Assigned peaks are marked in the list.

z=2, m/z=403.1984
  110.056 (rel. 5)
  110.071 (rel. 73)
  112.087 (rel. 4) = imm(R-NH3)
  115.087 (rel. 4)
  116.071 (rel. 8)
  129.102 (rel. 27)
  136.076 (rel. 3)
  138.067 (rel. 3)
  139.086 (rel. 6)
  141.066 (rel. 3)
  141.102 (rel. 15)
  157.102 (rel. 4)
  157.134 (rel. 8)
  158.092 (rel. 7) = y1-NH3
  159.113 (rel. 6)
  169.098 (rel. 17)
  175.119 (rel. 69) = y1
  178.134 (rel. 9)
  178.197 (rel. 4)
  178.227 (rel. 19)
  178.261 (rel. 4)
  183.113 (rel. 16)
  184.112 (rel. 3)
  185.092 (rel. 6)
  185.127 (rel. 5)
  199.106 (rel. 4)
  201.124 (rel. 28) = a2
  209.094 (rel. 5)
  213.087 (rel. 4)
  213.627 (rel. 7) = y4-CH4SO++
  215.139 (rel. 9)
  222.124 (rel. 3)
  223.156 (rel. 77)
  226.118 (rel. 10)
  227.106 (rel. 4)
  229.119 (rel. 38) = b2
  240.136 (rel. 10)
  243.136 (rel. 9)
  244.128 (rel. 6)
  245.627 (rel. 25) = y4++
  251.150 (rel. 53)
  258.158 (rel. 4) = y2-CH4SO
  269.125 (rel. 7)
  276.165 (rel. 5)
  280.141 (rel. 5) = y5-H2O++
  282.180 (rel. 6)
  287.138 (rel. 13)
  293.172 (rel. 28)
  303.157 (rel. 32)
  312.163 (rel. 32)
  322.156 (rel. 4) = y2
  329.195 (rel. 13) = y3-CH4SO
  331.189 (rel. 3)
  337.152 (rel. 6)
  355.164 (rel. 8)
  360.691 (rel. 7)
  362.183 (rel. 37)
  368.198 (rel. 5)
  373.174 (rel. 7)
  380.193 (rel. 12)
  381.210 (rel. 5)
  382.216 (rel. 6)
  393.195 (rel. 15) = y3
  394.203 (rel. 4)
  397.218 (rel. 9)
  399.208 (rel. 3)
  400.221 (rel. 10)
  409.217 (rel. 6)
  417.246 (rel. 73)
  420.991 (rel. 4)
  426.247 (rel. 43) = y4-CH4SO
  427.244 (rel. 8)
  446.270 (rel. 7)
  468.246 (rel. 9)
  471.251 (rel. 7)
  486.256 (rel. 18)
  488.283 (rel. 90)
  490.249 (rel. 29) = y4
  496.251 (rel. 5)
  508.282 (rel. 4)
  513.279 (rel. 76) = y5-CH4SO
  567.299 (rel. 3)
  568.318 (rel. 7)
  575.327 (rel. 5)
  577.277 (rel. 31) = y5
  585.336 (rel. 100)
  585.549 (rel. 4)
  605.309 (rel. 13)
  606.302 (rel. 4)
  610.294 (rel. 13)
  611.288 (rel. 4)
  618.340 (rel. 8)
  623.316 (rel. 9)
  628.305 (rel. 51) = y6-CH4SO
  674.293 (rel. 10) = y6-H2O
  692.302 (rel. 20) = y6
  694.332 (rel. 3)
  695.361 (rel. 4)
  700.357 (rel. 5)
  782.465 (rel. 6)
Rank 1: LDSPAM[+15.9949]R
P(correct): 99%
Also possible: none
Chemical formula: C32H56N10O12S
Calculated monoisotopic mass: 804.3800 Da
Mass error: +2.8 ppm
Explained intensity: 30%
Protein: Uncharacterized protein (I4F81_008238, A0ACC3C6D4)
Position in protein: 205-211
Measured neutral mass: 804.382 Da
Order not shown by the fragments: none

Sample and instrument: The biological material was derived from Pyropia haitanensis. Freeze-dried thalli lysed in SDT buffer, acetone-precipitated, trypsin-digested, desalted; peptides fractionated and analysed by nano-LC (Easy-nLC 1200, PepMap C18) MS/MS on an Orbitrap Fusion Lumos; label-free quantification. Sample details: material: thalli; treatment: desiccation to 5% relative water content. The peptides come from proteins digested with trypsin. Setup: Orbitrap Fusion Lumos, HCD.